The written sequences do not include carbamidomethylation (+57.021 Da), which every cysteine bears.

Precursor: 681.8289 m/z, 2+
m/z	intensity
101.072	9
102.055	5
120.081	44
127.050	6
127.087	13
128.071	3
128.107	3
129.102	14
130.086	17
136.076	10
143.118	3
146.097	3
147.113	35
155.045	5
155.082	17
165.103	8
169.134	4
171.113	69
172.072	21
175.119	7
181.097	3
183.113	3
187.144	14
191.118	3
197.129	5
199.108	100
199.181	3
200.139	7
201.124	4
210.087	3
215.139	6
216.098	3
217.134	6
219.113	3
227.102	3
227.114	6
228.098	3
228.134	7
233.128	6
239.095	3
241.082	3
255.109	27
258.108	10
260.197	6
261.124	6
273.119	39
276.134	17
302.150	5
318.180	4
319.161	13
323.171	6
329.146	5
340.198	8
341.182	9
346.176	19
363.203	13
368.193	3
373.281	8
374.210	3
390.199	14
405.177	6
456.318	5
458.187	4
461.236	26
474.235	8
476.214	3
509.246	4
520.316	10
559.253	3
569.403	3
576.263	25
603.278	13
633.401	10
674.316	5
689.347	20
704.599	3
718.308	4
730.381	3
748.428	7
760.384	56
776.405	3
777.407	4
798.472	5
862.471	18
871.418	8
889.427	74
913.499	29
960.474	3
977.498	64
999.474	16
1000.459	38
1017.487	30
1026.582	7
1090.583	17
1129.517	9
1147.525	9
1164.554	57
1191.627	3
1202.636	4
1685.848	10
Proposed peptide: (+26)-TAFQEALDAAGDK [moderate]
Peak identities: {"147.113": "y1", "319.161": "y3", "390.199": "y4", "461.236": "y5", "576.263": "y6", "689.347": "y7", "760.384": "y8", "889.427": "y9", "1017.487": "y10", "509.246": "y10²⁺", "1164.554": "y11", "128.071": "b1", "199.108": "b2", "346.176": "b3", "474.235": "b4", "603.278": "b5", "674.316": "b6", "129.102": "y1-H2O", "130.086": "y1-NH3", "871.418": "y9-H2O", "999.474": "y10-H2O", "1000.459": "y10-NH3", "1147.525": "y11-NH3", "181.097": "b2-H2O", "171.113": "a2", "318.180": "a3", "191.118": "internal AF-CO", "219.113": "internal AF", "258.108": "internal QE", "276.134": "internal FQ", "329.146": "internal QEA", "405.177": "internal FQE", "476.214": "internal AFQE", "101.072": "imm Q", "102.055": "imm E", "120.081": "imm F"}

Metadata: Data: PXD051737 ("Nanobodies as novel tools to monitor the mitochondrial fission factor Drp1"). The analysed material came from Homo sapiens. Recorded for this sample: strain: HEK293; material: cell lysate pull-down (bound fraction); extract: nanotrap immunoprecipitation. The enzyme used for digestion was trypsin. Instrument = Q Exactive HF. Fragment m/z values are singly charged equivalents where a charge could be assigned, and as recorded otherwise.